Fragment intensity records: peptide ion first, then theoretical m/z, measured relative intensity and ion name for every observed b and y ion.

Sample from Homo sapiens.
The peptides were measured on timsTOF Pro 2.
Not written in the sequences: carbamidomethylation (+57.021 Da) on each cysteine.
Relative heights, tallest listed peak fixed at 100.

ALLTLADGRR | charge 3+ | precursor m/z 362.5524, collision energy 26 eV
344.1985 64 y6^2
388.2415 40 y3
394.7223 55 y7^2
451.2643 100 y8^2
503.2685 34 y4
507.8064 60 y9^2
574.3056 19 y5
687.3896 34 y6
788.4373 29 y7

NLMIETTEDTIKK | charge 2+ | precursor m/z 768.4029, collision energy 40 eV
228.1343 10 b2
275.2078 28 y2
359.1747 52 b3
388.2918 29 y3
472.2588 45 b4
489.3395 30 y4
601.3014 31 b5
604.3665 21 y5
702.3491 22 b6
733.4091 70 y6
803.3968 21 b7
834.4567 38 y7
932.4393 14 b8
935.5044 68 y8
1047.4663 24 b9
1064.5470 100 y9
1177.6311 79 y10
1308.6715 33 y11

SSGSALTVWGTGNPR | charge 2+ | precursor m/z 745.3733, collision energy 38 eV
272.1717 34 y2
319.1248 13 b4
386.2146 23 y3
390.1619 27 b5
443.2361 19 y4
503.2460 39 b6
544.2838 32 y5
601.3052 40 y6
604.2937 19 b7
703.3621 4 b8
787.3846 100 y7
886.4530 63 y8
889.4414 28 b9
946.4629 18 b10
987.5007 36 y9
1047.5105 8 b11
1100.5847 27 y10
1171.6218 10 y11
1258.6538 11 y12
1315.6753 14 y13

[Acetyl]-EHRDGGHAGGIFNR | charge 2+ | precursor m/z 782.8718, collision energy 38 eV
436.2303 60 y3
637.2689 100 b5
694.2903 34 b6
734.3944 27 y7
831.3492 86 b7
871.4533 91 y8
928.4748 63 y9

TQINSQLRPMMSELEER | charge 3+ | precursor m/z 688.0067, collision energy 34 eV
230.1135 26 b2
544.2725 40 b5
639.3025 39 y10^2
695.8445 100 y11^2
759.8738 55 y12^2
803.3898 56 y13^2
860.4113 67 y14^2
916.9533 81 y15^2
944.4506 37 b16^2
980.9826 39 y16^2
1121.4966 23 y9

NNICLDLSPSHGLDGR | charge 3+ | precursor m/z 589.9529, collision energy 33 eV
342.1772 29 b3
463.2279 47 y9^2
517.2729 98 y5
577.2834 67 y11^2
633.8255 50 y12^2
713.8408 75 y13^2
741.3638 44 y7
770.3828 100 y14^2
827.4043 59 y15^2
838.4166 73 y8
925.4486 35 y9
1153.5596 39 y11
1266.6437 49 y12

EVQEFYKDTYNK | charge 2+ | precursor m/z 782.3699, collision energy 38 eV
261.1557 81 y2
357.1768 100 b3
486.2195 76 b4
525.2667 36 y4
633.2878 34 b5
640.2937 50 y5
768.3887 40 y6
931.4520 53 y7
1039.4731 68 b8
1078.5204 47 y8
1140.5208 31 b9
1207.5630 25 y9
1335.6216 39 y10

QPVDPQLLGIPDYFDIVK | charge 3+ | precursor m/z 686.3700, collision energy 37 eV
474.2922 56 y4
498.7555 94 y8^2
537.2667 100 b5
555.2975 48 y9^2
665.3253 19 b6
778.4094 29 b7
784.4240 33 y6
891.4935 30 b8
899.4509 27 y7
948.5149 6 b9
996.5037 51 y8
1061.5990 14 b10

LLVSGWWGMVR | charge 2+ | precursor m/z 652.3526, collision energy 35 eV
227.1754 36 b2
405.2278 36 y3
413.2758 58 b4
462.2493 22 y4
470.2973 24 b5
648.3286 55 y5
656.3766 18 b6
834.4080 27 y6
842.4559 40 b7
891.4294 58 y7
899.4774 29 b8
978.4614 100 y8
1030.5179 27 b9
1077.5299 61 y9
1190.6139 20 y10

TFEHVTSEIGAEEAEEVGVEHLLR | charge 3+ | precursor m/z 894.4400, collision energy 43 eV
378.1660 80 b3
401.2871 39 y3
412.2429 61 y7^2
461.7771 59 y8^2
466.2114 23 b8^2
515.2249 87 b4
526.2984 44 y9^2
538.3460 33 y4
551.2642 37 b10^2
590.8196 57 y10^2
614.2933 71 b5
626.3383 38 y11^2
651.3041 53 b12^2
667.3886 40 y5
690.8595 50 y12^2
715.3409 48 b6
715.8253 40 b13^2
751.3439 79 b14^2
766.4570 58 y6
790.8994 46 y14^2
802.3730 31 b7
815.8652 47 b15^2
823.4785 100 y7
880.3865 61 b16^2
922.5469 21 y8
931.4156 33 b8
983.9894 56 y18^2
1034.5133 61 y19^2
1044.4996 24 b9
1051.5895 17 y9
1072.4869 52 b20^2
1084.0475 42 y20^2
1101.5211 39 b10
1152.5769 38 y21^2
1172.5582 30 b11
1180.6321 20 y10
1251.6692 35 y11
1254.1005 33 b23^2
1301.6008 32 b12
1380.7118 24 y12
1509.7544 35 y13

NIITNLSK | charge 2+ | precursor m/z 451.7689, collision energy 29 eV
228.1343 77 b2
234.1448 76 y2
347.2289 92 y3
442.2660 8 b4
461.2718 47 y4
556.3090 81 b5
562.3195 100 y5
675.4036 71 y6
788.4876 8 y7

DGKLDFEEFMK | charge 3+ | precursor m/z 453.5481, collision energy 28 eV
265.1345 100 b5^2
414.2347 48 b4
425.2217 43 y3
529.2617 40 b5
554.2643 15 y4
676.3301 36 b6
683.3069 19 y5
805.3727 29 b7

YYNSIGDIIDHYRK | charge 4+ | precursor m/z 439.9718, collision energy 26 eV
327.1339 66 b2
466.2773 36 y3
530.2827 64 y8^2
558.7935 82 y9^2
603.3362 48 y4
718.3631 100 y5
831.4471 51 y6

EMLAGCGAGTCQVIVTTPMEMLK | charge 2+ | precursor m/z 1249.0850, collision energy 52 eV
374.1744 31 b3
445.2115 19 b4
502.2330 31 b5
520.2800 24 y4
651.3204 20 y5
662.2637 27 b6
719.2851 28 b7
748.3732 100 y6
790.3222 30 b8
847.3437 19 b9
849.4209 31 y7
948.3914 23 b10
950.4686 21 y8
1049.5370 50 y9
1162.6210 18 y10
1236.4806 14 b12
1335.5490 28 b13
1389.7480 21 y12
1448.6331 10 b14
1547.7015 19 b15